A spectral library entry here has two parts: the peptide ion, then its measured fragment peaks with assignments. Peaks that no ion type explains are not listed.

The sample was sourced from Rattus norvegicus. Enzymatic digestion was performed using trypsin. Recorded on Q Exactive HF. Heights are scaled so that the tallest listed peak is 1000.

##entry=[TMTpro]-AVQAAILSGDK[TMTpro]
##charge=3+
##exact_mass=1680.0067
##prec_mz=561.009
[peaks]
173.1284 24 = int LS-CO
201.1234 37 = int LS
305.2145 94 = whole tag
376.2516 93 = b1
451.3200 275 = y1
475.3200 200 = b2
566.3459 110 = y2
575.3839 22 = a3
603.3786 659 = b3
623.3685 306 = y3
646.4214 20 = a4
674.4158 812 = b4
692.3895 36 = y4-H2O
710.4008 462 = y4
717.4592 45 = a5
745.4531 1000 = b5
805.4716 48 = y5-H2O
823.4846 153 = y5
858.5371 176 = b6
ID confidence: 0.99

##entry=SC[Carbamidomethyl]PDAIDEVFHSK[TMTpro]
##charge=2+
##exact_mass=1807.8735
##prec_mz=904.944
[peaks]
110.0712 104 = immonium H
213.0869 163 = int PD
220.0750 81 = a2
248.0699 302 = b2
284.1241 520 = int PDA
305.2144 68 = whole tag
344.1451 54 = int DEV
373.1176 49 = int C[Carbamidomethyl]PD
397.2081 141 = int PDAI
442.1391 56 = b4-H2O
444.1550 58 = int C[Carbamidomethyl]PDA
451.3199 343 = y1
460.1497 41 = b4
503.1920 51 = a5
512.2354 281 = int PDAID
513.1769 129 = b5-H2O
531.1867 209 = b5
538.3520 983 = y2
626.2625 103 = b6-H2O
641.2782 159 = int PDAIDE
644.2704 57 = b6
657.4001 106 = y3-H2O
675.4112 950 = y3
804.4696 54 = y4-H2O
822.4792 1000 = y4
921.5475 350 = y5
1032.5797 123 = y6-H2O
1050.5906 283 = y6
1147.6052 72 = y7-H2O
1165.6173 675 = y7
1271.5352 82 = b11
1278.7014 272 = y8
1349.7394 244 = y9
1358.5671 42 = b12
1464.7657 91 = y10
1543.8063 92 = y11-H2O
1561.8186 848 = y11
1808.8766 248 = precursor
ID confidence: 0.99

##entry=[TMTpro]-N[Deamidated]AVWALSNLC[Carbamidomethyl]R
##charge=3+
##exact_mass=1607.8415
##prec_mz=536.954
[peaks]
158.0921 40 = y1-NH3
159.0917 974 = immonium W
175.1190 158 = y1
202.0822 49 = int SN
230.1289 43 = int WA-CO
258.1239 42 = int WA
305.2146 87 = whole tag
315.1664 51 = int LSN
318.1232 96 = y2-NH3
335.1497 73 = y2
420.2415 328 = b1
431.2072 37 = y3-NH3
448.2340 93 = y3
491.2790 589 = b2
545.2507 45 = y4-NH3
562.2769 194 = y4
562.3524 167 = a3
590.3474 1000 = b3
632.2812 53 = y5-NH3
649.3090 804 = y5
745.3668 43 = y6-NH3
748.4316 76 = a4
762.3930 560 = y6
776.4265 342 = b4
833.4298 475 = y7
847.4637 267 = b5
1019.5093 122 = y8
ID confidence: 0.99

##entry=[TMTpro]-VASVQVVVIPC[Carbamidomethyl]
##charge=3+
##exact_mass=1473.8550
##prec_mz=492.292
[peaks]
171.1490 44 = int VV-CO
179.0484 347 = y1
199.1440 99 = int VV
200.1394 30 = int VQ-CO
228.1342 85 = int VQ
276.1011 1000 = y2
298.2124 66 = int VVV
305.2144 41 = whole tag
327.2026 74 = int VQV
376.2876 30 = a1
389.1853 31 = y3
404.2827 140 = b1
426.2709 51 = int VQVV
475.3201 205 = b2
534.3568 40 = a3
544.3413 339 = b3-H2O
562.3517 593 = b3
633.4254 64 = a4
643.4095 202 = b4-H2O
661.4203 354 = b4
761.4838 17 = a5
771.4689 23 = b5-H2O
789.4783 626 = b5
871.5200 28 = b6-NH3
888.5466 232 = b6
970.5886 17 = b7-NH3
987.6149 41 = b7
ID confidence: 0.99